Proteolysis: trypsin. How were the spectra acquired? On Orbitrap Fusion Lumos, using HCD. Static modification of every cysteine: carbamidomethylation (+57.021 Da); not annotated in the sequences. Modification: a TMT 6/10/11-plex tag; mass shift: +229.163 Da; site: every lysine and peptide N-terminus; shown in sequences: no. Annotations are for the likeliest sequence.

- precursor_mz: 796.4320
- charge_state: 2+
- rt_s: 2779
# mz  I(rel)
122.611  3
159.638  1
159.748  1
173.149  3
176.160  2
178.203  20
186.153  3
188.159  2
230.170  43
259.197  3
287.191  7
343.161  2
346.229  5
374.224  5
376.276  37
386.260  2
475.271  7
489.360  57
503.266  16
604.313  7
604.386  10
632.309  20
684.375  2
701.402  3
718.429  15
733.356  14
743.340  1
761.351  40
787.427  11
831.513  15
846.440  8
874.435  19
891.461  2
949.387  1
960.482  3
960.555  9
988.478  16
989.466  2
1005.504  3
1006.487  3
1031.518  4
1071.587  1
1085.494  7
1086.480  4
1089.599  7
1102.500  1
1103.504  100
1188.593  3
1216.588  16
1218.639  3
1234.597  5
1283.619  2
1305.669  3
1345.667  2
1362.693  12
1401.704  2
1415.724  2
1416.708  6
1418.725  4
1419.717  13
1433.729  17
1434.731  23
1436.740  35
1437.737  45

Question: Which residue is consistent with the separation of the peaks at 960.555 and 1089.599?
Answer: The distance between the peaks is 129.044, which fits the residue mass of glutamate (E), 129.043.

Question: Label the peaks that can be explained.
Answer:
tag ion 230.170
a1 259.197
b1 287.191
internal LND 343.161
a2 346.229
b2 374.224
y1 376.276
a3 475.271
y2 489.360
b3 503.266
a4 604.313
y3 604.386
b4 632.309
y4-NH3 701.402
y4 718.429
a5 733.356
b5-H2O 743.340
b5 761.351
parent-H2O 2+ 787.427
y5 831.513
a6 846.440
b6 874.435
a7 960.482
y6 960.555
b7 988.478
y7-H2O 1071.587
b8-H2O 1085.494
b8-NH3 1086.480
y7 1089.599
b8 1103.504
a9 1188.593
b9 1216.588
y8 1218.639
y9 1305.669

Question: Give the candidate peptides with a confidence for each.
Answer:
* GSEEELNDIK: near certain